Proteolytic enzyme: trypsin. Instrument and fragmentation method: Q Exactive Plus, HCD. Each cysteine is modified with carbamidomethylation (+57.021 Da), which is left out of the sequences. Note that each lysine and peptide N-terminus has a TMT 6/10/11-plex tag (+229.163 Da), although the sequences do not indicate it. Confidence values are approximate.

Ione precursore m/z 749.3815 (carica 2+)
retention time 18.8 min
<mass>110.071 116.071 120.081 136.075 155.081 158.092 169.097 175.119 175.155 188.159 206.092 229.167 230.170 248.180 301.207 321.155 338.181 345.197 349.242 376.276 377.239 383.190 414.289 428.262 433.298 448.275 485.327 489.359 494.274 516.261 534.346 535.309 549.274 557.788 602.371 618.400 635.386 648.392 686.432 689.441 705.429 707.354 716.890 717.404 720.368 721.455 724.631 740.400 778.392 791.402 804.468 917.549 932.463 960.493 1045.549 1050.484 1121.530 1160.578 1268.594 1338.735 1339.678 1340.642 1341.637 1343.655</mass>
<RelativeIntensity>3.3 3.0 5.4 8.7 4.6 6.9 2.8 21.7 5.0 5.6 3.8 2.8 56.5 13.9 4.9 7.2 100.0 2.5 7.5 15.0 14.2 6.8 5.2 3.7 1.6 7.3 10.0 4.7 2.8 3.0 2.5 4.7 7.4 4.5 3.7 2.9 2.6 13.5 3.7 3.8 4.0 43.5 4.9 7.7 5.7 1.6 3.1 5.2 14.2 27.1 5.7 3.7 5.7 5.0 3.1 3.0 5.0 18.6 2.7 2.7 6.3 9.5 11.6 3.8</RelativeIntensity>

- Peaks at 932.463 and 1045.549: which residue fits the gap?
  The gap comes to 113.086. The residue that fits is leucine or isoleucine (L/I), residue mass 113.084.

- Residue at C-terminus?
  R (arginine).

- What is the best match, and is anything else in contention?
  FASGDAPGIDYR
ID confidence: high
Alternative assignments: nothing close

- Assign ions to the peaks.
  120.081 (immonium F) | 136.075 (immonium Y) | 155.081 (internal PG) | 158.092 (y1-17) | 169.097 (internal AP) | 175.119 (y1) | 230.170 (tag ion) | 321.155 (y2-17) | 338.181 (y2) | 349.242 (a1) | 377.239 (b1) | 383.190 (internal PGID) | 448.275 (b2) | 535.309 (b3) | 707.354 (b5) | 720.368 (y6) | 778.392 (b6) | 791.402 (y7) | 932.463 (b8) | 1045.549 (b9) | 1050.484 (y10) | 1121.530 (y11) | 1160.578 (b10)

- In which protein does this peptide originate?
  VOC family protein (D0Y83_07895, A0A5P6NAZ9), residues 33 to 44.